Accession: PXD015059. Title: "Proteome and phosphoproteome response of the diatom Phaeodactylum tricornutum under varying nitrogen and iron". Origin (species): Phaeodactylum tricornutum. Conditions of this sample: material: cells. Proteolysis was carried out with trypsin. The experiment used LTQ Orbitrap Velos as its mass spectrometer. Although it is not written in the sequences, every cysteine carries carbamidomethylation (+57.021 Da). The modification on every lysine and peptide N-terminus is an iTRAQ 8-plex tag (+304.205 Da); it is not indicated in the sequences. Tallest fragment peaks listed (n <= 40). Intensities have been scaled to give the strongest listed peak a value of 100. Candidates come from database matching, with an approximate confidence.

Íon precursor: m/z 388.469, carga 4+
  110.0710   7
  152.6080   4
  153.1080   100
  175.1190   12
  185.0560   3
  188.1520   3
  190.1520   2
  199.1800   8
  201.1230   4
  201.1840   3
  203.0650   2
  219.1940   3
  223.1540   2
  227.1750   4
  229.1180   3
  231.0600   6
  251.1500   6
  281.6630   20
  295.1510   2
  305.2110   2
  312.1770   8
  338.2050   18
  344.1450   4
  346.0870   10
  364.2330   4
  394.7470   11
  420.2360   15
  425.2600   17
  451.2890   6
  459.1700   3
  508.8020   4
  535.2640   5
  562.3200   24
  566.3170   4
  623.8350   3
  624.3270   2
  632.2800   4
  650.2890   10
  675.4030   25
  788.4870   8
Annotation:
y1	175.12
y2	312.18
y3	425.26
y4	562.32
y4²⁺	281.66
y5	675.40
y5²⁺	338.21
y6	788.49
y6²⁺	394.75
y7²⁺	451.29
y8²⁺	508.80
y9²⁺	566.32
b1	420.24
b2	535.26
b3	650.29
y2-NH3	295.15
b3-H2O	632.28
internal LI-CO	199.18
internal DL-CO	201.12
internal N[Deamidated]D-CO	203.07
internal LH-CO	223.15
internal LI	227.18
internal DL	229.12
internal N[Deamidated]D	231.06
internal LH	251.15
internal N[Deamidated]DL	344.15
internal ILH	364.23
immonium H	110.07
intact tag	305.21
Putative peptide: DN[Deamidated]DLILHLHR 99%
Mods: deamidation on N2
Calculated mass: 1549.8519 Da
Bond coverage: 9 of 9
Protein's organism: Phaeodactylum tricornutum